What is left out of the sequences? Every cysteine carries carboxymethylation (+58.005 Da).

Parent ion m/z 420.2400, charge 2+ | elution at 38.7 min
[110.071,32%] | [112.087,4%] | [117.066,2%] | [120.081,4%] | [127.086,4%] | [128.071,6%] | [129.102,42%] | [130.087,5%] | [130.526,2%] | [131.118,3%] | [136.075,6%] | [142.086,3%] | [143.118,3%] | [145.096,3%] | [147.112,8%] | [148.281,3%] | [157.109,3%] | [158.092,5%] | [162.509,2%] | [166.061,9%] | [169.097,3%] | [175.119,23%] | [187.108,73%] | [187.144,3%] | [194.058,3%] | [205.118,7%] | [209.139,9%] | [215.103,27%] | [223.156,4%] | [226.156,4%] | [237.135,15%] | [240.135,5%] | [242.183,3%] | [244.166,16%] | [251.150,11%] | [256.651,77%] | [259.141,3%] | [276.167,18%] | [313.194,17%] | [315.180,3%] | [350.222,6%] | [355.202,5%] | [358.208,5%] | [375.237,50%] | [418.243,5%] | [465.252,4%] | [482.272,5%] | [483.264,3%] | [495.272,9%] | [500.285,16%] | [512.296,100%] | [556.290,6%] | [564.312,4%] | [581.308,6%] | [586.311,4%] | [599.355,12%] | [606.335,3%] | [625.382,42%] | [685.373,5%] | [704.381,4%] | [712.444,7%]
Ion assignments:
immonium H 110.071
immonium R-NH3 112.087
y1-H2O+ 157.109
y1-NH3+ 158.092
y1+ 175.119
a2+ 187.108
internal HV-CO 209.139
b2+ 215.103
internal IH-CO 223.156
internal HV 237.135
internal IH 251.150
y4++ 256.651
y2-NH3+ 259.141
y2+ 276.167
y5++ 313.194
internal VIH 350.222
y3-NH3+ 358.208
y3+ 375.237
b4+ 465.252
y4-NH3+ 495.272
y4+ 512.296
b5+ 564.312
y5+ 625.382
Peptide: DVIHVTR
Probability: 0.98
PTMs: none | Chemical formula: C36H62N12O11 | Mass error: -0.8 ppm | Explained intensity: 70% | Backbone bonds with an ion: 5 of 6 | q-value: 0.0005 | Order not shown by the fragments: D1-V2

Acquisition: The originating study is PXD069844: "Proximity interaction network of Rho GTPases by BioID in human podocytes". Species: Homo sapiens. Sample conditions: material: immortalized podocytes, streptavidin pulldown; treatment: BioID bait Rac1; genotype: nucleotide-free mutant. Protease for the digest: trypsin. Acquired on Orbitrap Fusion.